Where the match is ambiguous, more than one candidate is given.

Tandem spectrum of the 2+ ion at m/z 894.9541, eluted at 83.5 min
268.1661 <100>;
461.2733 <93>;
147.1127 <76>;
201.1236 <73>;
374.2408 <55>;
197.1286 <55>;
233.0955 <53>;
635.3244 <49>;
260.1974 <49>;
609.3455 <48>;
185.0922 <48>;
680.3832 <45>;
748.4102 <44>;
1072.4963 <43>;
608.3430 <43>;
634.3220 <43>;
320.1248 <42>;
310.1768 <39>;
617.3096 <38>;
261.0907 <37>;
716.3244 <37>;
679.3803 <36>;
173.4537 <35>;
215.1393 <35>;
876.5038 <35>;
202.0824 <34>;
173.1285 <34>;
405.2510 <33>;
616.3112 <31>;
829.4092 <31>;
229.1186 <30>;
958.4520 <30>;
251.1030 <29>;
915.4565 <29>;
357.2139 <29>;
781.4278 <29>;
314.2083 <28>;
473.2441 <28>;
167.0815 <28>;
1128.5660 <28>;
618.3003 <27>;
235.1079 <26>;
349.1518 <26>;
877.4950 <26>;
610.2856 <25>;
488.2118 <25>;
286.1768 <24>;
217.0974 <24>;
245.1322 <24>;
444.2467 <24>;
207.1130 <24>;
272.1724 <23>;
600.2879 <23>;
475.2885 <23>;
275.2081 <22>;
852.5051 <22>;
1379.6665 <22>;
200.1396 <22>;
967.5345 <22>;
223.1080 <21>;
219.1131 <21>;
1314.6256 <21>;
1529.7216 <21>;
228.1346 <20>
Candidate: SREDVEIENLESQIK
Certainty: fair
Other possibilities: SREDVEIENIESQIK (speculative)
Neutral mass: 1787.894 Da
Ions assigned for the leading candidate: 147.1127 [y1+] | 260.1974 [y2+] | 1072.4963 [b9+] | 716.3244 [b6+] | 829.4092 [b7+] | 958.4520 [b8+] | 488.2118 [b4+] | 475.2885 [y4+] | 1314.6256 [b11+] | 1529.7216 [b13+]

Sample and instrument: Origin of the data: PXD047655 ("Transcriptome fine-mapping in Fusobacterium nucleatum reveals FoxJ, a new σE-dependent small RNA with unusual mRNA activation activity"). This sample is of Fusobacterium nucleatum subsp. nucleatum ATCC 23726 origin. Sample conditions: strain: ATCC 23726; material: cells; genome: NZ_CP028109.1. For digestion, trypsin was used. Spectra were acquired by HCD fragmentation; the instrument was Orbitrap Fusion.